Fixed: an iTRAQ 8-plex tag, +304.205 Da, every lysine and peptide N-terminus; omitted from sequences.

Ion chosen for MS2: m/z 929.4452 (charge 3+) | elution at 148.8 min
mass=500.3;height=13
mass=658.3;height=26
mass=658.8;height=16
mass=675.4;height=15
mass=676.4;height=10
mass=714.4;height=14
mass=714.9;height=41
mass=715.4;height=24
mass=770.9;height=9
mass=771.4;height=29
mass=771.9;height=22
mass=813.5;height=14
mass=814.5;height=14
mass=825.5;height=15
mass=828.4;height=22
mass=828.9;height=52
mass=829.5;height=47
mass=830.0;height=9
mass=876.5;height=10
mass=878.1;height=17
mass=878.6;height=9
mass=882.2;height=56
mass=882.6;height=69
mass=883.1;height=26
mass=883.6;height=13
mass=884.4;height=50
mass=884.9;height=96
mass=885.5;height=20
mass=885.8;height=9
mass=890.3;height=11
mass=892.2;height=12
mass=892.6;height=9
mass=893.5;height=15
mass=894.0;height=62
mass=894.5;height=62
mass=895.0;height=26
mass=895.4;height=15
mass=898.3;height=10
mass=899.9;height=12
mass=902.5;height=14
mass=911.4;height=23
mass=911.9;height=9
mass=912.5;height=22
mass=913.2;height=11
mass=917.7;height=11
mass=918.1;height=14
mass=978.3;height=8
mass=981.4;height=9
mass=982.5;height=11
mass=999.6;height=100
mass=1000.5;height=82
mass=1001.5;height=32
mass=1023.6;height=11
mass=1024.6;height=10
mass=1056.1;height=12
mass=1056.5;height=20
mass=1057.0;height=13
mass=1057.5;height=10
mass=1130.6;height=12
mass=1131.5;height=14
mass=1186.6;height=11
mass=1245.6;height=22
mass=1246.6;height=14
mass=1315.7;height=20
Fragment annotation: 675.4: y5, 902.5: y7, 999.6: y8, 1130.6: y9, 1245.6: y10, 882.6: y14^2, 876.5: b5, 1023.6: b6, 1186.6: b7, 1315.7: b8, 828.9: b11^2, 894.5: b12^2, 1056.5: b15^2, 658.3: y5-NH3 or b8^2, 771.4: b10^2 or y6-NH3, 982.5: y8-NH3 or y16-H2O^2, 1246.6: y10 13C
Sequences that fit:
- EQQN(deam)AFYEILN(deam)MPNLNEEQR [40%]
- EQ(deam)QNAFYEILN(deam)MPNLNEEQR [25%]
- EQQ(deam)NAFYEILN(deam)MPNLNEEQR [20%]
Same sequence; the site is what is uncertain.
Protein match: Immunoglobulin G-binding protein A (spa, P38507)
Residues: 161-180
Protein's organism: Staphylococcus aureus
Measured neutral mass: 2785.314 Da

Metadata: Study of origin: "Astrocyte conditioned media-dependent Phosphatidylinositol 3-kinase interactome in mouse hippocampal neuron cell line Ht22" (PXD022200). The sample derives from Mus musculus. Conditions of this sample: strain: Ht22; material: cells; extract: PI3K p85 immunoprecipitate; mixed channels: astrocyte conditioned media x3, cell-free media x3, blocking-peptide negative control. The protein sample was treated with trypsin for digestion. Acquisition: CID on Orbitrap Fusion. Fragment masses are of low resolution, good to about 0.5 m/z.